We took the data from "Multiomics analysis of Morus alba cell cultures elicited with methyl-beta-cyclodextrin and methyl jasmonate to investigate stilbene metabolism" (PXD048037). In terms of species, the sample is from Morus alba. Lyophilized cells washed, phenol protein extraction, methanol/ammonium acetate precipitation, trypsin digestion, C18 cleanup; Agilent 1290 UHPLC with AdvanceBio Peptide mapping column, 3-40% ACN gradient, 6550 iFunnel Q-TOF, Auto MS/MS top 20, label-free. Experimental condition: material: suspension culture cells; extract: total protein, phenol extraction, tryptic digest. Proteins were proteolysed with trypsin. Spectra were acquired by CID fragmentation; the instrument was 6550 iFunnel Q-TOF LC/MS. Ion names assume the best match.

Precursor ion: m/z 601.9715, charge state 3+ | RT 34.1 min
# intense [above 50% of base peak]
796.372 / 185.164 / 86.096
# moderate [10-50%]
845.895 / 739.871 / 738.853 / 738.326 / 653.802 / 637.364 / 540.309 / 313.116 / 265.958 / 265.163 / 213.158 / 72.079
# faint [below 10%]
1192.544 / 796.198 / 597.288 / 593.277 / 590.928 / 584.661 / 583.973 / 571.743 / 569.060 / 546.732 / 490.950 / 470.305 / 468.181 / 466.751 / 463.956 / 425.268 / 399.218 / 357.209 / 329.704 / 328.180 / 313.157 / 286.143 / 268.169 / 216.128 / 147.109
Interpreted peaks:
y6 540.31
y7 +P 637.36
y10^2+ +SHA 466.75
y14^2+ 653.80
y16^2+ +GL 738.85
y17^2+ +D 796.37
y18^2+ +V 845.90
b2 +IV 213.16
b3 +D 328.18
a2 185.16
immonium V 72.08
immonium L/I 86.10
Match: IVDGLDGDSSHAPPPAGAK [90%]
Chemical formula: C77H122N22O28 | Precursor mass error: +7.1 ppm | Matched intensity: 62% | Bond coverage: 7 of 18 | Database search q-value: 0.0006 | Protein: Poly(RC)-binding protein 1 (L484_024555, W9RHP7) | Observed mass: 1802.893 Da | Residues whose order the peaks leave open: G4-L5, D6-S9, S10-A12, P14-K19